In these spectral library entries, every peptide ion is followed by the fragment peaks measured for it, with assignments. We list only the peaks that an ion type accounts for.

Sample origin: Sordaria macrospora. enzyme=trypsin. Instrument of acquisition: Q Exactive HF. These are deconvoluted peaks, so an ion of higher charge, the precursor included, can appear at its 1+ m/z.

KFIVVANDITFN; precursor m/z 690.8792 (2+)
120.081 (rel. int. 100) <imm F>
133.061 (rel. int. 52) <y(1)>
143.118 (rel. int. 3) <int(VA-CO)>
158.093 (rel. int. 3) <int(AN-CO)>
171.113 (rel. int. 4) <int(VA)>
185.166 (rel. int. 2) <int(IV-CO)>
186.088 (rel. int. 3) <int(AN)>
187.145 (rel. int. 5) <int(IT-CO)>
197.128 (rel. int. 4) <int(IT-H2O)>
201.124 (rel. int. 10) <int(DI-CO)>
213.160 (rel. int. 1) <int(IV)>
215.140 (rel. int. 5) <int(IT)>
221.129 (rel. int. 31) <int(TF-CO)>
229.118 (rel. int. 6) <int(DI)>
230.078 (rel. int. 5) <int(ND)>
231.113 (rel. int. 3) <int(TF-H2O)>
249.124 (rel. int. 20) <int(TF)>
263.103 (rel. int. 20) <y(2)-NH3>
276.171 (rel. int. 4) <b(2)>
280.130 (rel. int. 38) <y(2)>
301.115 (rel. int. 12) <int(AND)>
312.156 (rel. int. 3) <int(DIT-H2O)>
330.168 (rel. int. 3) <int(DIT)>
343.164 (rel. int. 2) <int(NDI)>
360.229 (rel. int. 3) <int(FIV)>
364.151 (rel. int. 3) <y(3)-NH3>
371.243 (rel. int. 3) <b(3)-H2O>
381.181 (rel. int. 5) <y(3)>
389.256 (rel. int. 8) <b(3)>
400.182 (rel. int. 7) <int(VAND)>
414.202 (rel. int. 2) <int(ANDI)>
488.324 (rel. int. 16) <b(4)>
587.395 (rel. int. 21) <b(5)>
772.466 (rel. int. 3) <b(7)>
870.474 (rel. int. 7) <b(8)-NH3>
887.501 (rel. int. 29) <b(8)>
1000.593 (rel. int. 7) <b(9)>
1083.622 (rel. int. 19) <b(10)-H2O>
1101.631 (rel. int. 14) <b(10)>
Reliability: 99%